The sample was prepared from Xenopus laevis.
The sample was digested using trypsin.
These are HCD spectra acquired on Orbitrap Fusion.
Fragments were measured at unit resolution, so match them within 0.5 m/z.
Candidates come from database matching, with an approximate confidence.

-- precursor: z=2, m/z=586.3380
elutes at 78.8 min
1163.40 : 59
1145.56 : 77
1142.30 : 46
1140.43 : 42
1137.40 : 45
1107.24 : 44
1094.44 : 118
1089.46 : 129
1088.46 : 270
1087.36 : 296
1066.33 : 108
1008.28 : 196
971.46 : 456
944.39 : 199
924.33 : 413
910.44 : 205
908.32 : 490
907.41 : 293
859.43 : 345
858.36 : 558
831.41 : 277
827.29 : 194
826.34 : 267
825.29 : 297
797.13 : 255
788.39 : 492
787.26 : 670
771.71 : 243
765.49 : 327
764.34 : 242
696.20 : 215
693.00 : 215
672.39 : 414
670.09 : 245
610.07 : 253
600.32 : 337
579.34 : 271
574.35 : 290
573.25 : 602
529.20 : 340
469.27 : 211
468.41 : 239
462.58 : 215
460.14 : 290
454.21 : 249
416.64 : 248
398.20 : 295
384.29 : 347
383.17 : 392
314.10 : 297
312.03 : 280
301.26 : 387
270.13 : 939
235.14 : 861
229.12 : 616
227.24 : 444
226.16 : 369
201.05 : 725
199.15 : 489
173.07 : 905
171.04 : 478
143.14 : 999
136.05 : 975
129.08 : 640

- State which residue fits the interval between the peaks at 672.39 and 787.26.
  The match is aspartate (D): gap 114.87, residue mass 115.03.

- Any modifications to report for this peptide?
  None.

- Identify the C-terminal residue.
  R, that is, arginine.

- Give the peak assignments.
  * 460.14 = y4+
* 573.25 = y5+
* 672.39 = y6+
* 787.26 = y7+
* 858.36 = y8+
* 971.46 = y9+
* 201.05 = b2+
* 314.10 = b3+
* 173.07 = a2+
* 574.35 = y5+ M+1
* 859.43 = y8+ M+1

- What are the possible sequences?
  SLLADVLSTPR (very high)